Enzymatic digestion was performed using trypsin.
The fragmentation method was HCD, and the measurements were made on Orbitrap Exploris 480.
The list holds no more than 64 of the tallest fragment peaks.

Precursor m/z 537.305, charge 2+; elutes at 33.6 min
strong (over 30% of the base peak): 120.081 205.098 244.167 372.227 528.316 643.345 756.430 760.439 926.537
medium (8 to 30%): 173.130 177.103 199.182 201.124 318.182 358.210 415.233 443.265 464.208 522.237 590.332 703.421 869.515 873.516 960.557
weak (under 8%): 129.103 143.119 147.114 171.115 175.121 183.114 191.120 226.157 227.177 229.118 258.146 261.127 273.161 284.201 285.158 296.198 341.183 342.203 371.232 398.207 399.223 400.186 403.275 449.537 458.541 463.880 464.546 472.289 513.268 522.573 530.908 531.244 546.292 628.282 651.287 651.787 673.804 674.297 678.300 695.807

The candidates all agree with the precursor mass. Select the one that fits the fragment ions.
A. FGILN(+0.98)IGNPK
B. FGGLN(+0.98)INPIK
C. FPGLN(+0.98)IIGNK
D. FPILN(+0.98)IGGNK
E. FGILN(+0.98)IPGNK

Candidate A: FGILN(+0.98)IGNPK.

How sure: very strong
Identified fragments: 120.081 Imm-F, 129.103 y1-H2O, 143.119 int GI-CO, 147.114 y1, 171.115 int GI, 177.103 a2, 199.182 int IL-CO, 201.124 int LN(+0.98)-CO, 205.098 b2, 226.157 y2-H2O, 227.177 int IL, 229.118 int LN(+0.98), 244.167 y2, 285.158 int IGN, 318.182 b3, 341.183 y3-NH3, 342.203 int ILN(+0.98), 358.210 y3, 398.207 y4-NH3, 399.223 int GILN(+0.98), 400.186 int N(+0.98)IGN, 415.233 y4, 528.316 y5, 546.292 b5, 643.345 y6, 756.430 y7, 869.515 y8, 926.537 y9